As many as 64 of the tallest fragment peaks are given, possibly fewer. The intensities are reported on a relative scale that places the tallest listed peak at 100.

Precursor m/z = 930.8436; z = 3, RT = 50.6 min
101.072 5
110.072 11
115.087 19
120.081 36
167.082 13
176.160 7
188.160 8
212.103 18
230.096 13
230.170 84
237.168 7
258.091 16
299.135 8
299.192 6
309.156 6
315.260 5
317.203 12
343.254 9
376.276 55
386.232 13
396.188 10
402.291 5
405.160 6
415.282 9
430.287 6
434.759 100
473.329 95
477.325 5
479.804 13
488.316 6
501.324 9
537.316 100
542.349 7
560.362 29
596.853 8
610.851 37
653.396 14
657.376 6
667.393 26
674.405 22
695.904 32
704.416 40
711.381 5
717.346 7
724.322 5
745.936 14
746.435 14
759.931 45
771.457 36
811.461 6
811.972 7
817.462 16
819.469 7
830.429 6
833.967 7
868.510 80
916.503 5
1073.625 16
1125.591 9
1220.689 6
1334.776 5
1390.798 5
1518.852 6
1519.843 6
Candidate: [TMT6plex]-IK[TMT6plex]EEDFLGQFPC[Carbamidomethyl]PPNSPK[TMT6plex] 99%
Mods: a TMT 6/10/11-plex tag on the N-terminus, a TMT 6/10/11-plex tag on K2, carbamidomethylation on C12 and a TMT 6/10/11-plex tag on K18; Chemical formula: C119[13C]12H203N26[15N]3O35S; Calculated monoisotopic mass: 2789.5031 Da; Mass error: +2.1 ppm; Source protein: tRNA pseudouridine synthase Pus10 (Pus10, Q9D3U0); Taxon: Mus musculus; Measured neutral mass: 2789.509 Da; Residues the ladder does not order: K2-E3, P11-C12
Annotation: 101.07 is imm. Q | 120.08 is imm. F | 212.10 is internal PN | 230.10 is internal PC[Carbamidomethyl]-CO | 230.17 is whole tag | 237.17 is y2++ | 258.09 is internal PC[Carbamidomethyl] | 299.14 is internal PNS | 309.16 is internal PPN | 315.26 is a1 | 343.25 is b1 | 376.28 is y1 | 386.23 is y5++ | 396.19 is internal PPNS | 405.16 is internal FPC[Carbamidomethyl] | 415.28 is b3++ | 434.76 is y6++ | 473.33 is y2 | 479.80 is b4++ | 537.32 is b5++ | 542.35 is y3-H2O | 560.36 is y3 | 610.85 is b6++ | 657.38 is y4-NH3 | 667.39 is b7++ | 674.41 is y4 | 695.90 is b8++ | 759.93 is b9++ | 771.46 is y5 | 868.51 is y6 | 1073.63 is b5 | 1125.59 is y8 | 1220.69 is b6 | 1390.80 is b8 | 1518.85 is b9 | 1519.84 is b9 iso1

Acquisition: Sample species: Mus musculus. Sample conditions: strain: C57BL/6 background; material: tibialis anterior muscle; health: mixed: healthy and Duchenne muscular dystrophy models; time: 16 weeks of age; multiplexed genotypes: wild type, mdx, mdx52 (3 mice each); fraction: IEF fraction 66. Proteolytic enzyme: trypsin. Tandem mass spectra were obtained on Q Exactive by means of HCD fragmentation.